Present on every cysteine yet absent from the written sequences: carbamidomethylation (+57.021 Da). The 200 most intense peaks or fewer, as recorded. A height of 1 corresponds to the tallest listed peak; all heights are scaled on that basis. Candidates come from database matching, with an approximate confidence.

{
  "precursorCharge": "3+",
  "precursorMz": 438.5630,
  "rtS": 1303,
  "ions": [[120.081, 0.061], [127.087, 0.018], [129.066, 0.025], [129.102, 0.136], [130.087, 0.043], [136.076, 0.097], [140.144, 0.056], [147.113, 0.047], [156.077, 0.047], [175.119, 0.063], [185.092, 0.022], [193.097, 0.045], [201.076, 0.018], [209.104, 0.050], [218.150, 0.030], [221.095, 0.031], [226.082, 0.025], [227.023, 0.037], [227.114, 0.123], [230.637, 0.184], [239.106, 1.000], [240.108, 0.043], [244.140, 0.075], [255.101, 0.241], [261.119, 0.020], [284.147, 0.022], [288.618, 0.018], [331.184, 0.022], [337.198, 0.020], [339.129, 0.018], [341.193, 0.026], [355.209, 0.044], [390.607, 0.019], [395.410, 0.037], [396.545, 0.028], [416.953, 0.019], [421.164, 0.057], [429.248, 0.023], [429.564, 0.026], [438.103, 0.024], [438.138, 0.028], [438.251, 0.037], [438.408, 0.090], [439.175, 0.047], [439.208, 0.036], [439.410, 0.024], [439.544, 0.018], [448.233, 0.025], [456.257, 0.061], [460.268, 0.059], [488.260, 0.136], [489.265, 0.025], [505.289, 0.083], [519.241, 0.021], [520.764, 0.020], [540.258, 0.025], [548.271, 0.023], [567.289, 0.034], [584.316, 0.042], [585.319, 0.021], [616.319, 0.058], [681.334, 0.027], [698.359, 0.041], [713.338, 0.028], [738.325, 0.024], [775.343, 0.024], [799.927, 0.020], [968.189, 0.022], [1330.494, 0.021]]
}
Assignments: 120.081 [imm. F] | 129.102 [y1-H2O] | 130.087 [y1-NH3] | 147.113 [y1] | 218.150 [y2] | 227.114 [b2-NH3] | 244.140 [b2] | 284.147 [y5-NH3++] | 337.198 [y3-H2O] | 341.193 [b3] | 355.209 [y3] | 456.257 [y4] | 460.268 [a4] | 488.260 [b4] | 489.265 [b4 13C] | 540.258 [b9-NH3++] | 567.289 [y5-NH3] | 584.316 [y5] | 585.319 [y5 13C] | 616.319 [b5] | 681.334 [y6-NH3] | 698.359 [y6] | 713.338 [b6-NH3]
Candidate: SRPFQNQTHAK
Match probability: 0.99
Modifications: none
Elemental formula: C56H88N20O17
Monoisotopic mass: 1312.6636 Da
Mass error: +2.7 ppm
Backbone bonds with an ion: 9 of 10
Precursor neutral mass: 1312.667 Da

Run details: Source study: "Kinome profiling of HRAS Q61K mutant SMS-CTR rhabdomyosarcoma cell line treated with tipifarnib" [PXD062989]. The analysed material came from Homo sapiens. Protease used: trypsin. Precursors were fragmented using HCD; instrument: Q Exactive HF.